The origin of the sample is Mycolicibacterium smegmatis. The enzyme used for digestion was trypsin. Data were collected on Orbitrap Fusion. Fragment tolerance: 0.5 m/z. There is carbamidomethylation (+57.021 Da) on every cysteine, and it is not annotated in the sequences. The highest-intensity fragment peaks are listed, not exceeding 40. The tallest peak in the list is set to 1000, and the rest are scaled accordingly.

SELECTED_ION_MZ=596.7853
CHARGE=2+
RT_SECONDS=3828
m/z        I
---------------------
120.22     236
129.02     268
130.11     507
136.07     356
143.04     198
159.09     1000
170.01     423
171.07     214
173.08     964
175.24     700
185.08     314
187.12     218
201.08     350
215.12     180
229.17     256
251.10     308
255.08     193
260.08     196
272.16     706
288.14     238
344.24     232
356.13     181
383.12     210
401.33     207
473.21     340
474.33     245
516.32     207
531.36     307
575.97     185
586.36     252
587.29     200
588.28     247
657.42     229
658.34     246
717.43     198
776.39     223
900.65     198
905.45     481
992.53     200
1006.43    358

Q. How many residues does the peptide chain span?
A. Length: 9 residues.

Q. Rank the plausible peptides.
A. WTEFLDEPR
Estimated probability: 0.99
Alternative assignments: n/a

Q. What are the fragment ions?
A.
175.24	y1
272.16	y2
401.33	y3
516.32	y4
776.39	y6
905.45	y7
1006.43	y8
288.14	b2
255.08	y2-NH3
383.12	y3-H2O
260.08	a2
120.22	immonium F